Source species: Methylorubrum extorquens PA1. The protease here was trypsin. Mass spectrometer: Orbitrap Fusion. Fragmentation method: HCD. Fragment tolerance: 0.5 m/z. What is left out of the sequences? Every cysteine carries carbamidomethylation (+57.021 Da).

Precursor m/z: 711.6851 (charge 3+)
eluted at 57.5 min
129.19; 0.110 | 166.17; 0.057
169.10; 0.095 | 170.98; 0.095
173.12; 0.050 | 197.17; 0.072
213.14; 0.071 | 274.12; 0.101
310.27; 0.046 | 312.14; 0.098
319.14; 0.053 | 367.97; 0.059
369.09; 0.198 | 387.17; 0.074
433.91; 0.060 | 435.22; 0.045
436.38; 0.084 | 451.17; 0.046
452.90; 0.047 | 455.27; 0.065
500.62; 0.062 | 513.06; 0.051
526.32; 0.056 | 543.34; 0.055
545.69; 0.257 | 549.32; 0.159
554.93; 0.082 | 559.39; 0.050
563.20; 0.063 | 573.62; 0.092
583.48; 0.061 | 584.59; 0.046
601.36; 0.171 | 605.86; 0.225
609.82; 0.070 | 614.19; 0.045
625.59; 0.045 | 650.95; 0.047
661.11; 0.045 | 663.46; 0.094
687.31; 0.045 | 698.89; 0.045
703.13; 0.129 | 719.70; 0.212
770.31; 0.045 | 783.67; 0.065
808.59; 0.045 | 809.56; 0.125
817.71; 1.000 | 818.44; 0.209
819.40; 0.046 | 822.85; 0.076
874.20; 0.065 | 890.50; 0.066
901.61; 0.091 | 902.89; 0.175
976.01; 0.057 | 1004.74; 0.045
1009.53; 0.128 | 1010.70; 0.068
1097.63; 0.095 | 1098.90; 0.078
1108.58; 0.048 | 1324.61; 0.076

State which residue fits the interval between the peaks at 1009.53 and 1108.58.
The peaks are 99.05 apart, matching valine (V) with residue mass 99.07.

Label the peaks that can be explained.
312.14 is b3-18, 369.09 is b4-18, 387.17 is b4, 526.32 is y4-17, 543.34 is y4, 545.69 is y14^3 or y9-18^2, 554.93 is y9^2, 719.70 is y12^2, 809.56 is b8, 817.71 is y14^2, 874.20 is y15^2, 902.89 is y16^2, 1009.53 is y8, 1010.70 is y8+i, 1108.58 is y9, 1324.61 is y11

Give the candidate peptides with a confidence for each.
- ESLGLPVLTDVHEAEHCAR: almost certain

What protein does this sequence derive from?
2-dehydro-3-deoxyphosphooctonate aldolase (kdsA, A0A2N9AR32), residues 92 to 110.